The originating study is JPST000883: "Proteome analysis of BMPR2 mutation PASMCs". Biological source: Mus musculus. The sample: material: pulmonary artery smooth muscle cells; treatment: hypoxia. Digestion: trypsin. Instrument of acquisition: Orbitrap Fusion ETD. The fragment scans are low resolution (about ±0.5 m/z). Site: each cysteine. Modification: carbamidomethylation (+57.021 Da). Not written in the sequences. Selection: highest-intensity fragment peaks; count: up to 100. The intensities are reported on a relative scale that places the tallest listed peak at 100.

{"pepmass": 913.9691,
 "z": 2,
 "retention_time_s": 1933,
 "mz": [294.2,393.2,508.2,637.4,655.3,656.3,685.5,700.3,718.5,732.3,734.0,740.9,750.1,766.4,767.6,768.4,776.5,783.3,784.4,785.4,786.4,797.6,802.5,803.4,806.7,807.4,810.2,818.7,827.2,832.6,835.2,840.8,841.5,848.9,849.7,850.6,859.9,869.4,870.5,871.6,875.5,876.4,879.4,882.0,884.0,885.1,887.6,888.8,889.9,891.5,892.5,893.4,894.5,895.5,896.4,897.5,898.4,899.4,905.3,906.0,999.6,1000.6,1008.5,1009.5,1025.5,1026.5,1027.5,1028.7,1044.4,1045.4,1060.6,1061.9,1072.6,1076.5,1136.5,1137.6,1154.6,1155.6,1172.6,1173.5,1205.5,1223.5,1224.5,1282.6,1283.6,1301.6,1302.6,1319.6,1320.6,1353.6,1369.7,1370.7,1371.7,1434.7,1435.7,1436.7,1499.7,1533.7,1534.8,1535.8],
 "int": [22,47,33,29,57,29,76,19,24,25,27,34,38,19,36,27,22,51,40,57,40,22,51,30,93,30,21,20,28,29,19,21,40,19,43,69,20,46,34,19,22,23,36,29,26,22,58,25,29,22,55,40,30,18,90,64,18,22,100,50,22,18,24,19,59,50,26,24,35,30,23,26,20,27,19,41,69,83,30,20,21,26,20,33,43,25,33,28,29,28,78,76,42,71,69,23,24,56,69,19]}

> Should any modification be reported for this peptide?
No, none to report.

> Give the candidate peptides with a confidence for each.
SQLESKENQKFDVFK
Probability correct: 99%

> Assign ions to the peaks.
y2 (294.2) | y3 (393.2) | y4 (508.2) | y5 (655.3) | y6 (783.3) | y8 (1025.5) | y9 (1154.6) | y10 (1282.6) | y11 (1369.7) | y11(2+) (685.5) | y12(2+) (750.1) | y13(2+) (806.7) | b7 (802.5) | b9 (1044.4) | b10 (1172.6) | b11 (1319.6) | b12 (1434.7) | b13 (1533.7) | y6-NH3 (766.4) | y9-H2O (1136.5) | b8-NH3 (899.4) | b11-H2O (1301.6) | parent-H2O(2+) (905.3) | b7 isotope (803.4) | b9 isotope (1045.4) | b10 isotope (1173.5) | y11 isotope (1370.7) | b12 isotope (1435.7)

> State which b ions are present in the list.
b7, b9, b10, b11, b12 and b13.